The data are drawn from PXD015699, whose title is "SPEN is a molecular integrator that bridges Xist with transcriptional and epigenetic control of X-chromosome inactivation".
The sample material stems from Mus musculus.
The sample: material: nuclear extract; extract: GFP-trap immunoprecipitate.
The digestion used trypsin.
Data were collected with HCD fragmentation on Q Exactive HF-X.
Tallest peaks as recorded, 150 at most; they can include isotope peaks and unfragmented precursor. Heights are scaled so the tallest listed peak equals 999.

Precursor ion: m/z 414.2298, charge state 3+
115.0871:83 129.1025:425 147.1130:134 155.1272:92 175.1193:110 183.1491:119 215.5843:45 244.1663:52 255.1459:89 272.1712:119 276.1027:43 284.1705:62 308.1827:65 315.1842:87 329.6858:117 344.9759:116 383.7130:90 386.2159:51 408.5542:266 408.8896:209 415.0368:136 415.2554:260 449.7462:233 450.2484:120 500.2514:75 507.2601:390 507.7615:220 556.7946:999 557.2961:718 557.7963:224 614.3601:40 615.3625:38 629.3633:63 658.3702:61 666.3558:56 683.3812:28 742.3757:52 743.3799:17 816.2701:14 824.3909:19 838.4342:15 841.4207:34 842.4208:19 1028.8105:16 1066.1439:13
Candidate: KVDRIENNPR 0.99
Calculated mass: 1239.6684 Da | Precursor error: -0.7 ppm | Backbone bonds with an ion: 8 of 9 | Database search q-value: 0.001 | Species: Mus musculus | Neutral mass: 1239.668 Da | Residues the ladder does not order: I5-E6
Explained peaks:
556.79,y9^2+
557.30,y9^2+ iso1
507.26,y8^2+
408.55,precursor-NH3^3+
449.75,y7^2+
557.80,y9^2+ iso2
507.76,y8^2+ iso1
408.89,precursor-NH3^3+ iso1
450.25,y7^2+ iso1
272.17,y2
175.12,y1
255.15,y2-NH3
500.25,y4
742.38,y6
386.22,y3
743.38,y6 iso1
838.43,b7-NH3